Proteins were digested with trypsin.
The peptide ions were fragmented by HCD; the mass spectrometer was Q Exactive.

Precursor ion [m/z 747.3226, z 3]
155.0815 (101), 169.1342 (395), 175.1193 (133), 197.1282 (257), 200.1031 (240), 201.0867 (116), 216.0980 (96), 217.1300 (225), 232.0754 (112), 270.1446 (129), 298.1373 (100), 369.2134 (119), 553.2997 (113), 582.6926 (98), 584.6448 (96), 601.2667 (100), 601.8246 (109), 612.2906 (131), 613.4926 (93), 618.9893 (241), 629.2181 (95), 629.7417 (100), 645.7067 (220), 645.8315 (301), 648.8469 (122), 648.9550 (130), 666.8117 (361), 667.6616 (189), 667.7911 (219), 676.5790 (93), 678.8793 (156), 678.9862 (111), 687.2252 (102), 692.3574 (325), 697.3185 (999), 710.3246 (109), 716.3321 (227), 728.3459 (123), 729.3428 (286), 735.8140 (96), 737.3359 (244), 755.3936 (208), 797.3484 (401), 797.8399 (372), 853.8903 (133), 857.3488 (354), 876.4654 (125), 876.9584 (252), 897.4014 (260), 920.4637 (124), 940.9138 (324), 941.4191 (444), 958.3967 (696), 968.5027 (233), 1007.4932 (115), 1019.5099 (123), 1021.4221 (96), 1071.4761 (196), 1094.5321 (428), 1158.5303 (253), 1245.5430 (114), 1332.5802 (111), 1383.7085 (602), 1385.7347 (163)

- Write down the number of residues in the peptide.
  A total of 21 residues.

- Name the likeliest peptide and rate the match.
  GAAC(+57.02)SSLSSSSSSITC(+57.02)PQC(+57.02)HR [0.99]

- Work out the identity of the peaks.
  - y1, 175.1193
- b3, 200.1031
- y5, 697.3185
- y14²⁺, 797.3484
- y15²⁺, 853.8903
- y6, 857.3488
- y16²⁺, 897.4014
- y17²⁺, 940.9138
- y17²⁺ isotope, 941.4191
- y7, 958.3967
- y8, 1071.4761
- y9, 1158.5303
- y10, 1245.5430
- y11, 1332.5802